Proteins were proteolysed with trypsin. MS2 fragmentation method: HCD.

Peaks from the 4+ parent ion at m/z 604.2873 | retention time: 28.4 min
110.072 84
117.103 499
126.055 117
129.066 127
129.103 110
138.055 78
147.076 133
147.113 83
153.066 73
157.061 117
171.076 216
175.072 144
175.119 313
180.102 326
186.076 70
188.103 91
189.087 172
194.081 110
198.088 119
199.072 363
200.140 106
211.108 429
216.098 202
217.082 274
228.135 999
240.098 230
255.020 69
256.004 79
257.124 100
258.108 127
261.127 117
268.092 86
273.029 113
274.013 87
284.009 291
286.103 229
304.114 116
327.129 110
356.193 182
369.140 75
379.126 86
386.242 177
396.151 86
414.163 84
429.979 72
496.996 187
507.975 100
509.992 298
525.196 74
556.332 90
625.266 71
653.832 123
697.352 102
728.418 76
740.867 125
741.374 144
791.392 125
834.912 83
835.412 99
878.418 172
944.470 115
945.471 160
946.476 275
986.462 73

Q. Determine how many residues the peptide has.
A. The peptide has 23 residues.

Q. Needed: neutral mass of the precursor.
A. Multiplying (m/z − 1.00728) by 4 gives a neutral mass of 2413.120 Da.

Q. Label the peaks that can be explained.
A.
175.12  y1 +R
556.33  y5
728.42  y7 +AT
653.83  y12++
697.35  y13++ +S
740.87  y14++ +S
791.39  y15++ +T
834.91  y16++ +S
878.42  y17++ +S
986.46  y19++ +SE
228.14  b2 +VQ
356.19  b3 +Q
211.11  b2-NH3
200.14  a2
286.10  SSE-H2O internal
304.11  SSE internal
110.07  immonium H
741.37  y14++ isotope
835.41  y16++ isotope

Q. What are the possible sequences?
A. VQQSSESSTSSPSQHEATPGARR - confident, 99%

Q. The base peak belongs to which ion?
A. m/z 228.135 corresponds to b2, i.e. the first 2 residues (VQ), charge 1+.